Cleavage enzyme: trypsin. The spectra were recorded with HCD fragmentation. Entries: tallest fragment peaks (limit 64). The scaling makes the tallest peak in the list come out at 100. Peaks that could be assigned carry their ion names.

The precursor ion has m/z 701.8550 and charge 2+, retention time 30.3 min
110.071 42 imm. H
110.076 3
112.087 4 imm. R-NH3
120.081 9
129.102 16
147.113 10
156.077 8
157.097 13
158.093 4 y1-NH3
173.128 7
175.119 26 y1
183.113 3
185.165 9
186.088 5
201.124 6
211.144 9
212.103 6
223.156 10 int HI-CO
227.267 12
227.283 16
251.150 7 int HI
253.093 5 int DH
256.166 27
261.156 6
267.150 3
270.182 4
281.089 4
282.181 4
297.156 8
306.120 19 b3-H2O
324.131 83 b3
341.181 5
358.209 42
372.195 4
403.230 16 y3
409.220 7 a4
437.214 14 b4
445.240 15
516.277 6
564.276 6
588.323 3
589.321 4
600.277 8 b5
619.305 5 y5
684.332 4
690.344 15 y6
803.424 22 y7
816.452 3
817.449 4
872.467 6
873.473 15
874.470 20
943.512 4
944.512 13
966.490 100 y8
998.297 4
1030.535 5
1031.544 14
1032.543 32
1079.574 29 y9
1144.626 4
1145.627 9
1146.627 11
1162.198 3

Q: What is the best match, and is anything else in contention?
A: ADHIYLATDLDR
Estimated confidence: 0.99
Other candidates: -

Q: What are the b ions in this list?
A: b3, b4 and b5.

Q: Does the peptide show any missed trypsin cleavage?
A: No, none.

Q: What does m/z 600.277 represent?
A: mz=600.277; ion=b5; description=the first 5 residues (ADHIY), charge 1+